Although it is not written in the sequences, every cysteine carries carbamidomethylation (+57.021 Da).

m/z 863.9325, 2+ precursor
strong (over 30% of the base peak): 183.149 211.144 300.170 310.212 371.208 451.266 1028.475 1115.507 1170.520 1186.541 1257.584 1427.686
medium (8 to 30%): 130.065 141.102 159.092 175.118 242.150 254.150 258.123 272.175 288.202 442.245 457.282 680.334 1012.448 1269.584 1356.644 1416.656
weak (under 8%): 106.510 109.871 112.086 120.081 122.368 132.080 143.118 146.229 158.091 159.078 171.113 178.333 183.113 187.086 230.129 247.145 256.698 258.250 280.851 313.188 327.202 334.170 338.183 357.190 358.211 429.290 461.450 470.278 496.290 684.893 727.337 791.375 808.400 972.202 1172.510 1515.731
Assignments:
Imm-R-NH3: 112.086
internal AV-CO: 143.118
y1-NH3: 158.091
internal AS: 159.078
Imm-W: 159.092
internal AV: 171.113
y1: 175.118
internal WA-CO: 230.129
internal AVA: 242.150
internal WA: 258.123
a2: 272.175
b2: 300.170
internal AVAA: 313.188
y2: 338.183
internal WAV: 357.190
b3: 371.208
y3: 451.266
b4: 470.278
y6: 680.334
y7-NH3: 791.375
y7: 808.400
y9: 1028.475
y10: 1115.507
y11: 1186.541
y12: 1257.584
y13: 1356.644
y14: 1427.686
Call: LWAVAASYGQGGDLYR
Est. probability: 0.99
Modified residues: none
Elemental formula: C79H115N21O23
Precursor mass error: +1.7 ppm
Share of listed intensity explained: 59%
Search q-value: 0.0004
Neutral mass: 1725.850 Da

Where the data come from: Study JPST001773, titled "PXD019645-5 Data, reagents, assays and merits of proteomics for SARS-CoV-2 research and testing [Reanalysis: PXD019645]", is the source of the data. The digestion used trypsin. Spectra from Orbitrap Fusion Lumos.